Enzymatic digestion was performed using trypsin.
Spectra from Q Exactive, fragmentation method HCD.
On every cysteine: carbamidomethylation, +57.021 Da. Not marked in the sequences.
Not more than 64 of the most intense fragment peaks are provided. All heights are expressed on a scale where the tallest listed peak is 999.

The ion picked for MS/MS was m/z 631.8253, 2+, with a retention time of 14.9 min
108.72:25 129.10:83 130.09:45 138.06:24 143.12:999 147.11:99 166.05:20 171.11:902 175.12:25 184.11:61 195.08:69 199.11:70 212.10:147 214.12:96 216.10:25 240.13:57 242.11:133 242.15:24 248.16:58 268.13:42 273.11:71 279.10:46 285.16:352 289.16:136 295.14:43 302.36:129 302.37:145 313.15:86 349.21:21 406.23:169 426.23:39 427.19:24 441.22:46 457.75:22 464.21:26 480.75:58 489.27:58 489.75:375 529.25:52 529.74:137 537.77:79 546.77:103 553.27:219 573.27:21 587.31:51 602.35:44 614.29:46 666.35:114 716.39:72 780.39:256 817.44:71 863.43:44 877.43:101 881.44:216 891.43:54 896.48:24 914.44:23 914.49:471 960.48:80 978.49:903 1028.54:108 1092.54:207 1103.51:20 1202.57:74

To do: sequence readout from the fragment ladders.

At charge 2+, a precursor m/z of 631.8253 gives a neutral mass of 1261.636 Da.

Here is the y series, read from the C-terminus and starting from water plus a proton (19.018):
y1 147.11: +128.09 = K
y2 248.16: +101.05 = T
y3 349.21: +101.05 = T
y4 406.23: +57.02 = G
y5 553.27: +147.04 = M(+15.99)
y6 666.35: +113.08 = L/I
y7 780.39: +114.04 = N
y8 881.44: +101.05 = T
y9 978.49: +97.05 = P
y10 1092.54: +114.05 = N
Between the last y ion and the whole peptide (MH+): 170.10 = possibly A + V, or G + L/I

Beginning at a proton (1.007), read the b ions from the N-terminus:
b2 171.11: +170.10 = possibly A + V, or G + L/I
b3 285.16: +114.05 = N
b(n) 914.44: +629.28 = residues left unassigned
Taking water and the last b ion from MH+ leaves 330.19 = residues left unassigned

So far the sequence reads [gap 170.10]NPTNLM(+15.99)GTTK, with masses in place of the unread parts. I and L are not distinguished.

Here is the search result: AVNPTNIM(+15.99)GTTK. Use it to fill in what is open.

Gap 170.10 -> AV (170.106)
Total: 1261.634 Da calculated, 1261.636 Da from the precursor.

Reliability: 99%
Fragment matches:
129.10  y1-H2O
130.09  y1-NH3
143.12  a2
147.11  y1
171.11  b2
184.11  internal-NP-CO
199.11  internal-PT
212.10  internal-NP
214.12  internal-VN
216.10  internal-TN
248.16  y2
268.13  b3-NH3
285.16  b3
295.14  internal-NPT-H2O
313.15  internal-NPT
349.21  y3
406.23  y4
426.23  internal-PTNI
427.19  internal-NPTN
441.22  y8 2+
457.75  y9-CH4SO 2+
480.75  y9-H2O 2+
489.27  y5-CH4SO
489.75  y9 2+
537.77  y10-H2O 2+
546.77  y10 2+
553.27  y5
573.27  internal-PTNIM(+15.99)
602.35  y6-CH4SO
666.35  y6
716.39  y7-CH4SO
780.39  y7
817.44  y8-CH4SO
863.43  y8-H2O
881.44  y8
914.44  b9
914.49  y9-CH4SO
960.48  y9-H2O
978.49  y9
1028.54  y10-CH4SO
1092.54  y10